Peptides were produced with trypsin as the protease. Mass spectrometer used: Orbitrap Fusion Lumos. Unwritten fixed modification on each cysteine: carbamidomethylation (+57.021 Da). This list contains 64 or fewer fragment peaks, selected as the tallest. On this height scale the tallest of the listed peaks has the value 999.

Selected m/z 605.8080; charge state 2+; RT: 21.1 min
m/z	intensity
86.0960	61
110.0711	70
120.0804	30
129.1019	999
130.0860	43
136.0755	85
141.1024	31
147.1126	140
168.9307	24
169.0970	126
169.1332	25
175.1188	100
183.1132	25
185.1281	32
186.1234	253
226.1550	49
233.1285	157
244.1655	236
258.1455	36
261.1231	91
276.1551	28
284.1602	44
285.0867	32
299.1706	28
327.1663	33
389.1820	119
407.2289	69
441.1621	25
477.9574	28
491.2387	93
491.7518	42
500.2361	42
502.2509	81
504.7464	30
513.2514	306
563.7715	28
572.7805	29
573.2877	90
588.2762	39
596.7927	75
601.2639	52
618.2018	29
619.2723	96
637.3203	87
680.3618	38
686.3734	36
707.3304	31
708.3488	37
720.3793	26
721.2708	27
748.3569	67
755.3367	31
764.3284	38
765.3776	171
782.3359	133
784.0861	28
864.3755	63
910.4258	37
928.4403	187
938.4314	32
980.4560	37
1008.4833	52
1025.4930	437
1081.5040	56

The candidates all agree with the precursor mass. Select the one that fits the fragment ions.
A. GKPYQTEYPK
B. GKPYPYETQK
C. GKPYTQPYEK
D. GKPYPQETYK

Choice A (GKPYQTEYPK).

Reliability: 0.99
Fragment matches: 129.1019 -> y1-H2O, 130.0860 -> y1-NH3, 136.0755 -> imm(Y), 147.1126 -> y1, 169.0970 -> b2-NH3, 186.1234 -> b2, 226.1550 -> y2-H2O, 233.1285 -> int(PY-CO), 244.1655 -> y2, 261.1231 -> int(PY), 389.1820 -> int(PYQ), 407.2289 -> y3, 513.2514 -> y8++, 619.2723 -> int(PYQTE), 637.3203 -> y5, 748.3569 -> y6-NH3, 765.3776 -> y6, 782.3359 -> int(PYQTEY), 910.4258 -> y7-H2O, 928.4403 -> y7, 1025.4930 -> y8